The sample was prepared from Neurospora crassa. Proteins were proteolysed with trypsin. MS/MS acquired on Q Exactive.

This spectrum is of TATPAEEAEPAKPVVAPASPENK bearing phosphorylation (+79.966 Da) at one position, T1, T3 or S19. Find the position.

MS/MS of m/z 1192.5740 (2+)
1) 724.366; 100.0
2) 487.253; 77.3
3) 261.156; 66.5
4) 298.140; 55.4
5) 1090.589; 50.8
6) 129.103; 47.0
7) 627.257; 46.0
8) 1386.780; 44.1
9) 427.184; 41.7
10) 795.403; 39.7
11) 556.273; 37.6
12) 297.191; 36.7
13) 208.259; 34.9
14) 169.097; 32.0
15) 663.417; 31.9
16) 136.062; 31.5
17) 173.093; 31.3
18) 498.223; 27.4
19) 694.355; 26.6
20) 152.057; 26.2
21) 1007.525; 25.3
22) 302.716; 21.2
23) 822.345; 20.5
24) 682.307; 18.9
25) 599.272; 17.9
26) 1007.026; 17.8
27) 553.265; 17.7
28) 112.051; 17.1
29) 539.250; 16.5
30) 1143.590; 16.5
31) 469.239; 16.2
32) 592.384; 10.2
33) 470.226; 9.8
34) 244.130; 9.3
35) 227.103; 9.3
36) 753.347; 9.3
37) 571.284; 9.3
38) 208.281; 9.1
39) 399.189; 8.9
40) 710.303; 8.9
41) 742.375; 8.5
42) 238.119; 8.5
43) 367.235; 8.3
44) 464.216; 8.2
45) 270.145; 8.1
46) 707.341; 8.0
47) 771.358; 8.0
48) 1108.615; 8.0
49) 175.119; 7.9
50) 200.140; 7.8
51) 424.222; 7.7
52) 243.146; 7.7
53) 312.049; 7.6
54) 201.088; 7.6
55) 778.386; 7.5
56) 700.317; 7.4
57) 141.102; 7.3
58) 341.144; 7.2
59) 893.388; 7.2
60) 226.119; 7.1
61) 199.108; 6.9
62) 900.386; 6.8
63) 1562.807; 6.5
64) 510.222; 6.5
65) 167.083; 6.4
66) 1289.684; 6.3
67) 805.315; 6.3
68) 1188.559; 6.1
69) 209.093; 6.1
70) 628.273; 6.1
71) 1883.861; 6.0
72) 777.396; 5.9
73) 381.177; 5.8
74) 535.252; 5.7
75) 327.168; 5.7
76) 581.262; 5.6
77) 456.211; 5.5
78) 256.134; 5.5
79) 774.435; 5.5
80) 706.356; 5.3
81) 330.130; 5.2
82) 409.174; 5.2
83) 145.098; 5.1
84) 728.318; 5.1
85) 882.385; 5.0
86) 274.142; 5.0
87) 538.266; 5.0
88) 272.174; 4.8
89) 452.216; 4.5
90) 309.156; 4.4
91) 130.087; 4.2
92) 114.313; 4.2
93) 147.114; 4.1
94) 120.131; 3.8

Supporting ion data: y13++ at 694.355, b8 at 771.358 and y7 at 822.345. Fit: S19, not T3. Ion(s) b2 at 173.093, y13++ at 694.355 and y7 at 822.345: match for S19, no match for T1. S19 is the modified position, so the peptide reads TATPAEEAEPAKPVVAPAS(ph)PENK.

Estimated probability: 99%
Identified fragments:
129.10  y1-H2O
130.09  y1-NH3
141.10  int PA-CO
145.10  a2
147.11  y1
169.10  int PA
173.09  b2
199.11  int TP
200.14  int AK
201.09  int AE
209.09  int EP-H2O
227.10  int EP
243.15  y2-H2O
244.13  y2-NH3
256.13  b3-H2O
261.16  y2
270.15  int ATP
274.14  b3
297.19  int PAK
298.14  int PAE
330.13  int AEE
341.14  int PEN
367.24  int PVVA
399.19  int TPAE
424.22  b5-H2O
427.18  int PAEE
469.24  y4-H2O
470.23  y4-NH3
487.25  y4
498.22  int PAEEA
553.27  b6-H2O
556.27  y5-H3PO4
592.38  int PAKPVV
682.31  b7-H2O
694.36  y13++
700.32  b7
724.37  y7-H3PO4
753.35  b8-H2O
771.36  b8
795.40  y8-H3PO4
805.32  y7-NH3
822.35  y7
882.39  b9-H2O
893.39  y8
900.39  b9
1007.03  y20-H3PO4++
1007.53  y20-H3PO4++ M+1
1090.59  y11-H3PO4
1143.59  precursor-H3PO4++
1188.56  y11
1386.78  y14-H3PO4
1562.81  b16